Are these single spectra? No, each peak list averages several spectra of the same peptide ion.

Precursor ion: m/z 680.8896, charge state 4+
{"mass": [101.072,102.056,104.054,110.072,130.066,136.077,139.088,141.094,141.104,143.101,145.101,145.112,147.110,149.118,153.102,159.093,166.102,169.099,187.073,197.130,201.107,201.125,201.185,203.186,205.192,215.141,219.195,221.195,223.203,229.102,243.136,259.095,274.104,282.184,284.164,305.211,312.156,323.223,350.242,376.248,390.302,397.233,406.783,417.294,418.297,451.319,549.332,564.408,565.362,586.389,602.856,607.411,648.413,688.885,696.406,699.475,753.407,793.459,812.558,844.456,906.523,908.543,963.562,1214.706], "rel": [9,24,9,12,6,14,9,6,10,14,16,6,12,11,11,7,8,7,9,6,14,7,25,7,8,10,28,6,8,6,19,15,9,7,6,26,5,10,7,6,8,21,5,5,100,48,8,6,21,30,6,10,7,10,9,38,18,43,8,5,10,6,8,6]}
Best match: [+304.2054]-IPALIESGELESTIGLPMNK[+304.2054]
Assignment confidence: almost certain, 99%
Matched intensity: 58%
Source protein: Flavodoxin/ferredoxin--NADP reductase (fpr, P28861)
Order taken from the database: P2-A3, E6-E9, L10-I14, G15-L16
Matched peaks: Imm-E = 102.056, Imm-M = 104.054, int PA-CO = 141.104, int PA = 169.099, int GE = 187.073, int TI-H2O = 197.130, int PM-CO = 201.107, int TI = 215.141, int PM = 229.102, int IE = 243.136, int ESG = 274.104, int PAL = 282.184, cleaved tag = 305.211, a1 = 390.302, y4^2 = 397.233, b1 = 418.297, y1 = 451.319, y2 = 565.362, b3 = 586.389, y10-NH3^2 = 688.885, y3 = 696.406, b4 = 699.475, y4 = 793.459, b5 = 812.558, y6 = 963.562, b9 = 1214.706

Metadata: Sample species: Escherichia coli. The experiment used HCD for fragmentation.